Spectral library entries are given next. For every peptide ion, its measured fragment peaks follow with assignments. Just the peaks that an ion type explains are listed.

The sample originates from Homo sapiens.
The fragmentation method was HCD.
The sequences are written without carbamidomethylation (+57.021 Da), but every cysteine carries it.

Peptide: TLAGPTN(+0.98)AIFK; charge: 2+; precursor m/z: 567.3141
120.081 45 imm. F
127.087 29 int. GP-CO
129.102 77 y1-H2O
130.086 32 y1-NH3
147.113 88 y1
155.082 37 int. GP
157.134 23 int. LA-CO
171.113 32 int. PT-CO
185.129 28 int. LA
187.144 999 a2
197.129 23 b2-H2O
199.108 30 int. PT
215.139 348 b2
256.129 30 int. GPT
268.167 20 b3-H2O
286.176 37 b3
294.181 133 y2
300.155 22 int. N(+0.98)AI
385.171 40 int. PTN(+0.98)A
396.218 126 y7++
407.265 96 y3
415.723 34 y8-H2O++
424.729 18 y8++
478.302 182 y4
498.254 33 int. PTN(+0.98)AI
593.329 139 y5
694.376 77 y6
791.430 119 y7
830.442 34 y8-H2O
848.451 220 y8
901.479 30 y9-H2O
919.488 305 y9
Match probability: 99%

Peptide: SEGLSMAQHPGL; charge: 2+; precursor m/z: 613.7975
110.072 115 imm. H
155.082 64 int. PG
171.114 48 y2-H2O
187.072 34 int. EG
189.088 509 a2
191.085 34 int. SM-CO
199.073 44 b2-H2O
201.124 27 int. LS
217.083 677 b2
219.081 41 int. SM
235.120 135 int. HP
240.136 31 int. GLS-H2O
256.094 110 b3-H2O
258.146 66 int. GLS
266.126 50 int. QH
274.104 999 b3
286.177 285 y3
331.145 29 int. MAQ
337.163 189 int. AQH
359.194 178 a4
369.177 42 b4-H2O
387.188 51 b4
405.226 202 y4-H2O
423.236 153 y4
468.203 124 int. MAQH
534.273 53 y5-NH3
551.295 53 y5
622.335 255 y6
753.376 165 y7
822.396 35 y8-H2O
823.388 26 y8-NH3
840.405 403 y8
953.489 34 y9
1010.514 148 y10
Match probability: 99%

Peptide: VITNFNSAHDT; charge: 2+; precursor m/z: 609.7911
110.072 164 imm. H
120.081 48 imm. F
185.165 999 a2
187.144 35 int. IT-CO
198.087 26 int. TN-H2O
209.103 27 int. AH
213.160 322 b2
215.139 40 int. IT
216.098 127 int. TN
253.093 59 int. HD
314.208 43 b3
363.166 37 int. TNF
372.151 284 y3
411.161 25 int. SAHD
443.188 74 y4
530.221 110 y5
627.237 34 y6-NH3
644.263 151 y6
791.333 203 y7
887.364 94 y8-H2O
888.356 72 y8-NH3
905.375 189 y8
988.412 68 y9-H2O
989.397 100 y9-NH3
1006.423 619 y9
1119.506 52 y10
Match probability: 99%

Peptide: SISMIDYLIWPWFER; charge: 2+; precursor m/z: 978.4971
120.081 462 imm. F
136.076 347 imm. Y
159.092 102 imm. W
173.129 295 a2
175.119 207 y1
191.085 84 int. SM-CO
199.181 135 int. LI-CO
201.123 305 b2
219.080 170 int. SM
227.175 256 int. LI
229.118 101 int. ID
270.145 322 b3-H2O
277.155 70 int. YL
288.156 283 b3
332.164 60 int. ISM
392.181 137 int. IDY
401.185 293 b4-H2O
419.194 86 b4
447.190 103 int. SMID
451.233 85 y3
505.268 70 int. IDYL
514.268 64 b5-H2O
629.295 115 b6-H2O
717.334 90 y5-NH3
734.362 919 y5
792.353 139 b7-H2O
903.414 68 y6-NH3
905.441 72 b8-H2O
920.442 999 y6
1033.525 571 y7
1146.611 305 y8
1309.673 205 y9
1424.704 418 y10
Match probability: 99%